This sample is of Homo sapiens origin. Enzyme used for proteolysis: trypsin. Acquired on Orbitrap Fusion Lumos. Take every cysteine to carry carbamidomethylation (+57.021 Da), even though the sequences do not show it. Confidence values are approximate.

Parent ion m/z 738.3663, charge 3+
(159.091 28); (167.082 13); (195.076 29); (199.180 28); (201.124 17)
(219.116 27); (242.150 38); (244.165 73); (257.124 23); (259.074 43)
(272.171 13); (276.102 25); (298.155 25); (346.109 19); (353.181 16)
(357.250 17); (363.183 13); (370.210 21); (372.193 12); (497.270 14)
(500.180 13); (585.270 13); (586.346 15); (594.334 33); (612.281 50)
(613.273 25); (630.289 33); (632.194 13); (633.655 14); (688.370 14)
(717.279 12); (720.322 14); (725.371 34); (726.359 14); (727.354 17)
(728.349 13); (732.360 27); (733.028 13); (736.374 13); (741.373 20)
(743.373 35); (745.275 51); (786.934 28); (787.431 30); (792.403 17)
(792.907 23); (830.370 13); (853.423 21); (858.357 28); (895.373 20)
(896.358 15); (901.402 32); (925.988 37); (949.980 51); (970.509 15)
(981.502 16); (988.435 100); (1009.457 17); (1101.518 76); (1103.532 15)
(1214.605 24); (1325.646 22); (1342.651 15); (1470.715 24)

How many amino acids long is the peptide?
The peptide is 19 residues long.

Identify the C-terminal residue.
It is lysine (K).

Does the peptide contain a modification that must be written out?
Yes, as follows: oxidation on M2.

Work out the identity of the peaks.
244.165: y2+ +PK, 357.250: y3+ +L, 741.373: y6+ +SCH, 901.402: y7+ +C, 988.435: y8+ +S, 1101.518: y9+ +L, 1214.605: y10+ +L, 1342.651: y11+ +Q, 1470.715: y12+ +Q, 792.403: y13++ +I, 925.988: y16++ +PGI, 276.102: b2+ +QM[+15.9949], 630.289: b6+, 743.373: b7+ +I, 1325.646: y11-NH3+, 727.354: y12-NH3++, 259.074: b2-NH3+, 346.109: b3-NH3+, 500.180: b5-NH3+, 612.281: b6-H2O+, 613.273: b6-NH3+, 725.371: b7-H2O+, 726.359: b7-NH3+, 853.423: b8-H2O+, 732.360: precursor-H2O+++, 201.124: int. LS, 242.150: int. IQ, 257.124: int. QQ, 370.210: int. IQQ, 792.907: y13++ isotope

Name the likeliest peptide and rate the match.
QM[+15.9949]SPGIIQQLLSCSCHLPK 99%

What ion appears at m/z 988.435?
m/z 988.435 is due to y8+, that is, the last 8 residues (SCSCHLPK), charge 1+.